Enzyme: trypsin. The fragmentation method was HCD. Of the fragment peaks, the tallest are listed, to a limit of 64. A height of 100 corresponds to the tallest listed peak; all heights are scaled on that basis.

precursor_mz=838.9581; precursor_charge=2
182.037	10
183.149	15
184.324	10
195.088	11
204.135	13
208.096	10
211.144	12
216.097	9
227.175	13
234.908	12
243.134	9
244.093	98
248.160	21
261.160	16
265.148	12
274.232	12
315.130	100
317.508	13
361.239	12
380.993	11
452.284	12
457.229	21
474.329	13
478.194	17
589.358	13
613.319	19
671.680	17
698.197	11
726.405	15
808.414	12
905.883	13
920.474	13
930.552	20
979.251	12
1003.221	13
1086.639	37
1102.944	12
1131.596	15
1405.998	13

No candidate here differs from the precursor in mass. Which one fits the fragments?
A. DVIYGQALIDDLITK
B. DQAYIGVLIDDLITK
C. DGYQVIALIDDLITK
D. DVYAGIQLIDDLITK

(B)

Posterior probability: 99%
Annotated peaks:
| m/z | ion |
|---|---|
| 216.097 | a2 |
| 227.175 | internal LI |
| 244.093 | b2 |
| 248.160 | y2 |
| 315.130 | b3 |
| 457.229 | internal LIDD |
| 474.329 | y4 |
| 478.194 | b4 |
| 589.358 | y5 |
| 930.552 | y8 |
| 1086.639 | y10 |